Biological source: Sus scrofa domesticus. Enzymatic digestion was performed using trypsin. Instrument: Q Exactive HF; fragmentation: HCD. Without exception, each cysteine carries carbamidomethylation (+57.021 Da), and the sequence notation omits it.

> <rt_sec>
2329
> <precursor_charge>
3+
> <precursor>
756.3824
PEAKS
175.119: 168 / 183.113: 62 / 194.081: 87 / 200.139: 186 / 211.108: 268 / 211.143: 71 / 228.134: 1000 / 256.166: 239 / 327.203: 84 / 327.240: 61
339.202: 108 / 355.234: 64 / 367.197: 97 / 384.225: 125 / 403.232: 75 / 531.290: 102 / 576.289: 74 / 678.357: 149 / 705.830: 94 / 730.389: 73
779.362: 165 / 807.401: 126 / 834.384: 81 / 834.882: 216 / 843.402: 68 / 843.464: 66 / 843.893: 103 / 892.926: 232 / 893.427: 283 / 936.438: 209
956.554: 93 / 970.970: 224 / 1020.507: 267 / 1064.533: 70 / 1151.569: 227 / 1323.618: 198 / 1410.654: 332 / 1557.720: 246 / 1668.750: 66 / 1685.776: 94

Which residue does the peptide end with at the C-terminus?
R, arginine.

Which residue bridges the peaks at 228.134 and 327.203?
For a gap of 99.069, the match is valine (V), with residue mass 99.068.

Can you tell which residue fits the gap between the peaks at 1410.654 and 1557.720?
Subtraction gives 147.066, which matches the residue mass of phenylalanine (F) (147.068).

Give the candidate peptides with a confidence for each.
1) VQVGVVQFSGDSKEEFQLDR (confidence 0.99)

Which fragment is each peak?
mz,ion
175.119,y1
200.139,a2
211.108,b2-17
228.134,b2
256.166,internal VGV
327.203,b3
355.234,internal VGVV
367.197,b4-17
384.225,b4
403.232,y3
531.290,y4
576.289,y9(2+)
678.357,y5
705.830,y12(2+)
779.362,y13(2+)
807.401,y6
834.384,y14-18(2+)
834.882,y14-17(2+)
892.926,y15(2+)
893.427,y15(2+)+i
936.438,y7
970.970,y17(2+)
1020.507,y18(2+)
1064.533,y8
1151.569,y9
1323.618,y11
1410.654,y12
1557.720,y13
1668.750,y14-17
1685.776,y14